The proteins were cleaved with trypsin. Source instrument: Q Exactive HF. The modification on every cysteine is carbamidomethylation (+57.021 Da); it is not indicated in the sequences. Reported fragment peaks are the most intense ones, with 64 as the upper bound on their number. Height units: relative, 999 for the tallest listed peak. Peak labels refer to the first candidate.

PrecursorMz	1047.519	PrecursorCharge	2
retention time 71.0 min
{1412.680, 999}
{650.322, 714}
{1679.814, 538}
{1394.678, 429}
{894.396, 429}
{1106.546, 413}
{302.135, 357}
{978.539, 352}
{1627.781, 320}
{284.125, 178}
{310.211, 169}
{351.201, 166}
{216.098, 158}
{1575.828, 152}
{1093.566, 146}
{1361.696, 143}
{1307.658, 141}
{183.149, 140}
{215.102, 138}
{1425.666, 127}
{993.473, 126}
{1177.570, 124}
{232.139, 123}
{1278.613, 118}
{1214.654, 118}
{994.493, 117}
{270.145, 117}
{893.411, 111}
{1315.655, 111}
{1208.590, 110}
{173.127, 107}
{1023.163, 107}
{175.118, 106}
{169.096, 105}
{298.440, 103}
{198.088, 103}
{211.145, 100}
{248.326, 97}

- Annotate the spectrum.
  650.32 (y6) | 894.40 (y8) | 1106.55 (y10) | 216.10 (b3) | 1425.67 (y13) | 993.47 (y9) | 1177.57 (y11) | 232.14 (y2) | 1278.61 (y12) | 270.15 (int PAT) | 175.12 (y1) | 198.09 (b3-H2O)

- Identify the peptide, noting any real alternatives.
  ASGAPATLM(ox)TALVEDPTGYGR
Match probability: 0.90

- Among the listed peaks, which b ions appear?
  b3.

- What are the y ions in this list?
  y1, y2, y6, y8, y9, y10, y11, y12 and y13.

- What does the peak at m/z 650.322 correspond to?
  At m/z 650.322 the ion is y6, which denotes the last 6 residues (PTGYGR), charge 1+.

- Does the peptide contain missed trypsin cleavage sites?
  No.